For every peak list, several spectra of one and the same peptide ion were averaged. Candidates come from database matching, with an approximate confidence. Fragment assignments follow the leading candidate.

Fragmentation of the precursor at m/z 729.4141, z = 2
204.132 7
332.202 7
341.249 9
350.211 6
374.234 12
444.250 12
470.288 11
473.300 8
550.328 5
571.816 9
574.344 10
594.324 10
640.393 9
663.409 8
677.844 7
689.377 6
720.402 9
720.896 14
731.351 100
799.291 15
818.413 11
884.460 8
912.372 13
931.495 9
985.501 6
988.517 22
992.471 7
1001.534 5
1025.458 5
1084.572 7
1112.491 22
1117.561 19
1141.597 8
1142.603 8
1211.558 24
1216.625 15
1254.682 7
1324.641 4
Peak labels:
- y2 +GK, 204.132
- y4 +GI, 374.234
- y5 +V, 473.300
- y6 +T, 574.344
- y7 +D, 689.377
- y8 +E, 818.413
- y9 +I, 931.495
- y10 +G, 988.517
- y11 +E, 1117.561
- y12 +V, 1216.625
- b3 +KLV, 341.249
- b4 +E, 470.288
- b6 +GI, 640.393
- b8 +ED, 884.460
- b9 +T, 985.501
- b10 +V, 1084.572
- b11 +G, 1141.597
- b12 +I, 1254.682
- parent-H2O 2+, 720.402
- parent-NH3 2+, 720.896
- b11 isotope, 1142.603
Assignment: KLVEGIEDTVGIGK
Assignment confidence: very high, 99%
Modifications: none
Formula: C64H112N16O22
Calculated monoisotopic mass: 1456.8137 Da
Backbone bonds with an ion: 11 of 13
Residues the ladder does not order: K1-L2, G13-K14

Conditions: Organism: Zea mays. Fragmentation was carried out by CID.